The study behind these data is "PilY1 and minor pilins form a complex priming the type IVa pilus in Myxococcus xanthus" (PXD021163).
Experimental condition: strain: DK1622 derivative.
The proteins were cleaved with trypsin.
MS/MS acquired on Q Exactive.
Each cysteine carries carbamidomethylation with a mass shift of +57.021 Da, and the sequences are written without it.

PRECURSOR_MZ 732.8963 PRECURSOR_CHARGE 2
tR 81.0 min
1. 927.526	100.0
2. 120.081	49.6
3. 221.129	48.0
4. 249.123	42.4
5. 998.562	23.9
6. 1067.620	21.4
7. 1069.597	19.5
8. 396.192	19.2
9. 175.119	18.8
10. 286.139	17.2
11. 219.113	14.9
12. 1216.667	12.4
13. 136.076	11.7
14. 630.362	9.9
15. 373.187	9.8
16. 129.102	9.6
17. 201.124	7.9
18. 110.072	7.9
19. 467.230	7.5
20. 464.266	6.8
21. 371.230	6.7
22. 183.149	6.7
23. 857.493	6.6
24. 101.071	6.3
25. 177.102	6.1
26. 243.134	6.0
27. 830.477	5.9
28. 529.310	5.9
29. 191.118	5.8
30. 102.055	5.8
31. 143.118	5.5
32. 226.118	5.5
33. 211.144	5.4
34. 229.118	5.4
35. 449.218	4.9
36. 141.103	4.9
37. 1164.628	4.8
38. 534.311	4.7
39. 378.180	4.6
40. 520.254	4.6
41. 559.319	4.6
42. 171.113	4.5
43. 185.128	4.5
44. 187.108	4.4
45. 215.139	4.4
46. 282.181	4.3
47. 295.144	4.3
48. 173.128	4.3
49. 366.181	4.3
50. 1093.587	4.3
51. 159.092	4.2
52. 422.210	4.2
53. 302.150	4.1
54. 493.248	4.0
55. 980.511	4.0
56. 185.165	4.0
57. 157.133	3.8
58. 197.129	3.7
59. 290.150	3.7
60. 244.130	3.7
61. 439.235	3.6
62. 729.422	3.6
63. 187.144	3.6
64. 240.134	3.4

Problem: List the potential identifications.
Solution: {"TFFAAPTVAALAER": "near certain"}

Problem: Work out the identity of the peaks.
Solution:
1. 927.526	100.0 y9
2. 120.081	49.6 Imm-F
3. 221.129	48.0 a2
4. 249.123	42.4 b2
5. 998.562	23.9 y10
6. 1067.620	21.4 unassigned
7. 1069.597	19.5 y11
8. 396.192	19.2 b3
9. 175.119	18.8 y1
10. 286.139	17.2 unassigned
11. 219.113	14.9 internal FA
12. 1216.667	12.4 y12
13. 136.076	11.7 unassigned
14. 630.362	9.9 y6
15. 373.187	9.8 unassigned
16. 129.102	9.6 unassigned
17. 201.124	7.9 internal TV
18. 110.072	7.9 unassigned
19. 467.230	7.5 b4
20. 464.266	6.8 y9^2
21. 371.230	6.7 unassigned
22. 183.149	6.7 unassigned
23. 857.493	6.6 unassigned
24. 101.071	6.3 unassigned
25. 177.102	6.1 unassigned
26. 243.134	6.0 unassigned
27. 830.477	5.9 y8
28. 529.310	5.9 unassigned
29. 191.118	5.8 internal FA-CO
30. 102.055	5.8 Imm-E
31. 143.118	5.5 internal VA-CO
32. 226.118	5.5 unassigned
33. 211.144	5.4 unassigned
34. 229.118	5.4 unassigned
35. 449.218	4.9 b4-H2O
36. 141.103	4.9 unassigned
37. 1164.628	4.8 unassigned
38. 534.311	4.7 unassigned
39. 378.180	4.6 b3-H2O
40. 520.254	4.6 b5-H2O
41. 559.319	4.6 y5
42. 171.113	4.5 internal VA
43. 185.128	4.5 internal AL
44. 187.108	4.4 unassigned
45. 215.139	4.4 unassigned
46. 282.181	4.3 unassigned
47. 295.144	4.3 internal FF
48. 173.128	4.3 internal TV-CO
49. 366.181	4.3 internal FFA
50. 1093.587	4.3 unassigned
51. 159.092	4.2 unassigned
52. 422.210	4.2 unassigned
53. 302.150	4.1 unassigned
54. 493.248	4.0 unassigned
55. 980.511	4.0 unassigned
56. 185.165	4.0 unassigned
57. 157.133	3.8 internal AL-CO
58. 197.129	3.7 unassigned
59. 290.150	3.7 internal FAA
60. 244.130	3.7 unassigned
61. 439.235	3.6 a4
62. 729.422	3.6 y7
63. 187.144	3.6 unassigned
64. 240.134	3.4 internal AAP

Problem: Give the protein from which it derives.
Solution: Non-ribosomal peptide synthetase/polyketide synthase (MXAN_3779, Q1D5W2), residues 10792 to 10805 (shared; other genes: 1).

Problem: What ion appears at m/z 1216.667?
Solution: That's y12 at m/z 1216.667, in other words the last 12 residues (FAAPTVAALAER), charge 1+.

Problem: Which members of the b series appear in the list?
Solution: b2, b3 and b4.

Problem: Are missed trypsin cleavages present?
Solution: No missed cleavages.